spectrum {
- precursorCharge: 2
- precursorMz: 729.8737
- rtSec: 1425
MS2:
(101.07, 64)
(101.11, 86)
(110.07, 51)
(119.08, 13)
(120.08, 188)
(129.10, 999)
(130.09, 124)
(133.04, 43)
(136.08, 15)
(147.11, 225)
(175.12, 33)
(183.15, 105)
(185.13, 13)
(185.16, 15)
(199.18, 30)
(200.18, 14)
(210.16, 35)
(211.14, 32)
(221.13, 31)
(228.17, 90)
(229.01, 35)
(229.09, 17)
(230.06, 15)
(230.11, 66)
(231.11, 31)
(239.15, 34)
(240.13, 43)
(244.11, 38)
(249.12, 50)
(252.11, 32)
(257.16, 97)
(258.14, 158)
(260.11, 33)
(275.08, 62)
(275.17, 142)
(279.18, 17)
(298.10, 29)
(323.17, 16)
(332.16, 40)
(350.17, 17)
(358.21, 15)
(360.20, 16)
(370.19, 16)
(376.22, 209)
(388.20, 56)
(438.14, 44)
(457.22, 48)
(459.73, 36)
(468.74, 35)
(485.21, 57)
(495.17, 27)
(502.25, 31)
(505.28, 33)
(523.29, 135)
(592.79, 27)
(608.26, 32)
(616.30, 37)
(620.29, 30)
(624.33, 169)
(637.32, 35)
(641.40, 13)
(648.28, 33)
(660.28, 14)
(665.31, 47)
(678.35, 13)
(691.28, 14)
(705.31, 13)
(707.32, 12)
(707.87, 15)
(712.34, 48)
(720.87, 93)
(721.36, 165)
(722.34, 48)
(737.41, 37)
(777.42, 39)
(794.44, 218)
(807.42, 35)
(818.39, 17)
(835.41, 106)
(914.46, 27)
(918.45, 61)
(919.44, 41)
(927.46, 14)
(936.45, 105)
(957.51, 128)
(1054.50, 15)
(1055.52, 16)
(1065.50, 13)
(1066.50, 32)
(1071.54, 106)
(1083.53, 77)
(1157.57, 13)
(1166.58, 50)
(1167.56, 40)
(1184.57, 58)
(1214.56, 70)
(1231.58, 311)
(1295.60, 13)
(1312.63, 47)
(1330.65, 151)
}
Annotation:
m/z 147.11: y(1) +K
m/z 275.17: y(2) +Q
m/z 376.22: y(3) +T
m/z 523.29: y(4) +F
m/z 624.33: y(5) +T
m/z 737.41: y(6) +L
m/z 794.44: y(7) +G
m/z 957.51: y(8) +Y
m/z 1071.54: y(9) +N
m/z 1231.58: y(10) +C(+57.02)
m/z 1330.65: y(11) +V
m/z 228.17: b(2) +KV
m/z 388.20: b(3) +C(+57.02)
m/z 502.25: b(4) +N
m/z 665.31: b(5) +Y
m/z 835.41: b(7) +GL
m/z 936.45: b(8) +T
m/z 468.74: b(8) 2+
m/z 1083.53: b(9) +F
m/z 1184.57: b(10) +T
m/z 592.79: b(10) 2+
m/z 1312.63: b(11) +Q
m/z 129.10: y(1)-H2O
m/z 130.09: y(1)-NH3
m/z 257.16: y(2)-H2O
m/z 258.14: y(2)-NH3
m/z 358.21: y(3)-H2O
m/z 505.28: y(4)-H2O
m/z 777.42: y(7)-NH3
m/z 1214.56: y(10)-NH3
m/z 210.16: b(2)-H2O
m/z 211.14: b(2)-NH3
m/z 370.19: b(3)-H2O
m/z 485.21: b(4)-NH3
m/z 648.28: b(5)-NH3
m/z 705.31: b(6)-NH3
m/z 818.39: b(7)-NH3
m/z 918.45: b(8)-H2O
m/z 919.44: b(8)-NH3
m/z 459.73: b(8)-H2O 2+
m/z 1066.50: b(9)-NH3
m/z 1166.58: b(10)-H2O
m/z 1167.56: b(10)-NH3
m/z 1295.60: b(11)-NH3
m/z 101.11: a(1)
m/z 200.18: a(2)
m/z 360.20: a(3)
m/z 807.42: a(7)
m/z 720.87: prec-H2O 2+
m/z 721.36: prec-NH3 2+
m/z 221.13: TF-CO internal
m/z 230.11: TQ internal
m/z 231.11: TF-H2O internal
m/z 249.12: TF internal
m/z 260.11: VC(+57.02) internal
m/z 275.08: C(+57.02)N internal
m/z 332.16: TFT-H2O internal
m/z 350.17: TFT internal
m/z 438.14: C(+57.02)NY internal
m/z 495.17: C(+57.02)NYG internal
m/z 101.07: imm. Q
m/z 120.08: imm. F
m/z 133.04: imm. C(cam)
m/z 136.08: imm. Y
Peptide: KVC(+57.02)NYGLTFTQK, probability 99%
Mods: carbamidomethylation on C3; Theoretical neutral mass: 1457.7337 Da; Precursor mass error: -0.6 ppm; Explained intensity: 85%; Bond coverage: 11 of 11; Source protein: Non-selective voltage-gated ion channel VDAC3 (VDAC3, Q9Y277); Position in protein: 63-74; Neutral mass: 1457.733 Da; Residues whose order the peaks leave open: none

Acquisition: The biological source of the sample is Homo sapiens. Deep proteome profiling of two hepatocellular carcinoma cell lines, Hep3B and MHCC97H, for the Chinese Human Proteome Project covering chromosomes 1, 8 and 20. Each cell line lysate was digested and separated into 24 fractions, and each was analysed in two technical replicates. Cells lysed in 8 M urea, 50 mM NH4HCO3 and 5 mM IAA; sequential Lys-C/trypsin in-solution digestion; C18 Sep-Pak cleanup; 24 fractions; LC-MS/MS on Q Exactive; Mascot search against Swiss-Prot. Conditions of this sample: run type: fraction series; strain: Hep3B; material: cells; health: hepatocellular carcinoma; method: Q Exactive, data-dependent LC-MS/MS; fraction: fraction 10. Fragmentation type: HCD.